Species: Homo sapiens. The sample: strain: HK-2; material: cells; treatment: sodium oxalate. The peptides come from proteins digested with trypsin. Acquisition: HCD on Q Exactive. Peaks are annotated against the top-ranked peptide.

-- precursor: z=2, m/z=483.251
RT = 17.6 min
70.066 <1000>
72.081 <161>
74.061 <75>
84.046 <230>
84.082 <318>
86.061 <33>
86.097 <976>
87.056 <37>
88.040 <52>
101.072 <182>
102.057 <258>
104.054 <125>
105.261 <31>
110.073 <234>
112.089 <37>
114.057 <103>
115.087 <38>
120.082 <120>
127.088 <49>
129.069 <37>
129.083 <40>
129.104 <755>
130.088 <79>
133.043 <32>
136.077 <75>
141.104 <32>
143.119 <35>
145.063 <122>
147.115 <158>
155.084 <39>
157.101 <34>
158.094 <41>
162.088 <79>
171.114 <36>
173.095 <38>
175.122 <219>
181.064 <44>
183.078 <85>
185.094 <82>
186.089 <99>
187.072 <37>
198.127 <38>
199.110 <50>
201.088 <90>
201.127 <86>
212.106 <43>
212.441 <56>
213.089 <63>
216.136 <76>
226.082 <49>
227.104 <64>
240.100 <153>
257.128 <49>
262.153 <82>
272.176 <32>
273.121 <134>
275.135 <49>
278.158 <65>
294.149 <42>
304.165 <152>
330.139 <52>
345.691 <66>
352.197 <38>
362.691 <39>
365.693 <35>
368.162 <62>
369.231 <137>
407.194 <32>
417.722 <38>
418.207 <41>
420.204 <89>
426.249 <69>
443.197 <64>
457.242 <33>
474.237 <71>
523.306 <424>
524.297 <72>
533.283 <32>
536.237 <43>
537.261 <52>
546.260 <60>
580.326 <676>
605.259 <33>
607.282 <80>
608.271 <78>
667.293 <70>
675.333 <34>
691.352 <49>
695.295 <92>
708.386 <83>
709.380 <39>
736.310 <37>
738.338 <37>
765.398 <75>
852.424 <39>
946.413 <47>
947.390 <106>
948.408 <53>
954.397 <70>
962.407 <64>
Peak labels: immonium P (70.066), immonium Q-17 (84.046), a1 (86.061), immonium Q (101.072), immonium R-17 (112.089), b1 (114.057), y1-17 (158.094), a2 (173.095), y1 (175.122), b2-18 (183.078), b2 (201.088), internal GPG (212.106), b3-18 (240.100), y5^2 (262.153), y2 (272.176), internal SGQ (273.121), y3-17 (352.197), b4-18 (368.162), y3 (369.231), y9-18^2 (417.722), y9-17^2 (418.207), y4 (426.249), b5 (443.197), precursor-18^2 (474.237), y5 (523.306), y6 (580.326), y7-17 (691.352), y7 (708.386), y8 (765.398), y9 (852.424)
Rank 1: (ac)-ASGQGPGPPR - confident
Modifications: acetylation on the N-terminus | Observed mass: 964.487 Da